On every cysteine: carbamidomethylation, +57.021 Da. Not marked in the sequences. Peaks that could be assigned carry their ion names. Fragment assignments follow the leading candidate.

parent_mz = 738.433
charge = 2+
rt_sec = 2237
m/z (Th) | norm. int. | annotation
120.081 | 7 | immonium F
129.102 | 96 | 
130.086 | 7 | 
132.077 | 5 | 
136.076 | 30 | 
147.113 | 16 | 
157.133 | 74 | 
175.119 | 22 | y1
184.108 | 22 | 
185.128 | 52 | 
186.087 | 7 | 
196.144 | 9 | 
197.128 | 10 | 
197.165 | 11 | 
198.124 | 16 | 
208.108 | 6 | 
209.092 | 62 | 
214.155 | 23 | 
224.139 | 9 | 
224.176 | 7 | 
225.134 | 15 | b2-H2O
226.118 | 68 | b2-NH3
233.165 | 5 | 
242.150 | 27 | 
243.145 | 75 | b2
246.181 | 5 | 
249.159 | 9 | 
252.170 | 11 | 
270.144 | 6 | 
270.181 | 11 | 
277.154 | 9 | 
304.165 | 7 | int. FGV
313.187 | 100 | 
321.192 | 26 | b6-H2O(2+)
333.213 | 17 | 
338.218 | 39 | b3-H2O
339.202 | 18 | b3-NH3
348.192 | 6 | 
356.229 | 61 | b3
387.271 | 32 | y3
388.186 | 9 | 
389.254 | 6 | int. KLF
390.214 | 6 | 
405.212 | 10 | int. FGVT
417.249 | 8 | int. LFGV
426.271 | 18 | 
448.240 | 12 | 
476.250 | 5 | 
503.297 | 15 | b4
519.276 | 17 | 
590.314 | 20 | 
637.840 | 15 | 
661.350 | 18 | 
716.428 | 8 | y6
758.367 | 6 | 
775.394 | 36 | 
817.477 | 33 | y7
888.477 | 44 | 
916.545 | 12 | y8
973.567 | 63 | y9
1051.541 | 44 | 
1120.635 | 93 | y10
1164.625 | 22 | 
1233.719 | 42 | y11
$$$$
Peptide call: NKLFGVTTLDVIR
How sure: high, 99%
Modifications: none | Elemental formula: C67H114N18O19 | Calculated mass: 1474.8508 Da | Share of listed intensity explained: 41% | Bonds covered: 8 of 12 | Species: Aliivibrio salmonicida
Apparently also in the isolation window: AIQLYLNAAADSVK (2+, m/z 738.91): y1 147.113, b2 185.128, y2 246.181, b3 313.187, y3 333.213, b4 426.271, y4 448.240, y5 519.276, y6 590.314, y7 661.350, y8 775.394, y9 888.477, y10 1051.541, y11 1164.625

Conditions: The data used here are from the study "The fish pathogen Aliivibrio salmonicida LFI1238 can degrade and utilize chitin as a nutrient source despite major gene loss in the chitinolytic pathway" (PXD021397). Sample source (organism): Aliivibrio salmonicida LFI1238. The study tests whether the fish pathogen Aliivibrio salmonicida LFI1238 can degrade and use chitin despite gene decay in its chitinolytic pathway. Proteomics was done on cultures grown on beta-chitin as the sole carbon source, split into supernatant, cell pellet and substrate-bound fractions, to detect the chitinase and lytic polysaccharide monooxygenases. Peptides were generated by digestion with trypsin. Fragmentation was carried out by HCD, with Q Exactive as the instrument.